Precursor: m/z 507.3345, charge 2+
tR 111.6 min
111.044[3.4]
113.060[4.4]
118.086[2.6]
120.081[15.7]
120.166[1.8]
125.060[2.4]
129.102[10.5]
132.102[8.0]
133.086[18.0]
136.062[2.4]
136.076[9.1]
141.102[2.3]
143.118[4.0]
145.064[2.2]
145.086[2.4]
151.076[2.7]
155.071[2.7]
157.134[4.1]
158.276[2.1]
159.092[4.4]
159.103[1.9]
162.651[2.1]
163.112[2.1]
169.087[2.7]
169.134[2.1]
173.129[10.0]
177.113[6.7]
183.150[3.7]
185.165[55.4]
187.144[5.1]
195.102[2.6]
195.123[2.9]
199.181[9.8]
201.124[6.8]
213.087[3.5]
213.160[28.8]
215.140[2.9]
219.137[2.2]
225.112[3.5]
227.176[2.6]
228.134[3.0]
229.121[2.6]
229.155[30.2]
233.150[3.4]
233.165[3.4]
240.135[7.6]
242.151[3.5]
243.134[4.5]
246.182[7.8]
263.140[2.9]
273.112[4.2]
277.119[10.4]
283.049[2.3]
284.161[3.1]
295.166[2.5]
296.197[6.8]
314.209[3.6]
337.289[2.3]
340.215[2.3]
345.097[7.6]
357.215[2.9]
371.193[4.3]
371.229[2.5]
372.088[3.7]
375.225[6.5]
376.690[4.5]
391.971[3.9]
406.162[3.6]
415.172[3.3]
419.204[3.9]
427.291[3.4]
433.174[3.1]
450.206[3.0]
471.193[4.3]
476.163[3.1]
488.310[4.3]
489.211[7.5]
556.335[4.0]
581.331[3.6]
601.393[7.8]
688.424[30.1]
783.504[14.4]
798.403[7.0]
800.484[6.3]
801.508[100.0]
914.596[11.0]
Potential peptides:
#1 VLLSLLEKV (confidence 99%)
Mods: none
Molecular formula: C48H88N10O13
Monoisotopic mass: 1012.6532 Da
Precursor error: +1.2 ppm
Bond coverage: 8 of 8
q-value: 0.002
Ions assigned:
801.508 → y7
185.165 → a2
229.155 → y2-NH3
688.424 → y6
213.160 → b2
783.504 → y7-H2O
914.596 → y8
173.129 → int LS-CO
199.181 → int LL-CO
246.182 → y2
601.393 → y5
296.197 → int LLS-H2O
201.124 → int LS
375.225 → y3
243.134 → int LE
488.310 → y4
314.209 → int LLS
427.291 → int LLSL
357.215 → y3-H2O
215.140 → int LE-CO
118.086 → y1
227.176 → int LL
371.229 → int LEK

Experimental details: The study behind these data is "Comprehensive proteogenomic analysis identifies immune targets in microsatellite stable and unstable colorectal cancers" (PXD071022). The sample originates from Homo sapiens. Sample conditions: material: primary tumor tissue (colon); clinical group: colorectal adenocarcinoma; extract: HLA class I peptides (W6/32 immunoprecipitation). Keep in mind that nobody digested this sample with a protease before measuring it. Acquisition was done on Orbitrap Ascend.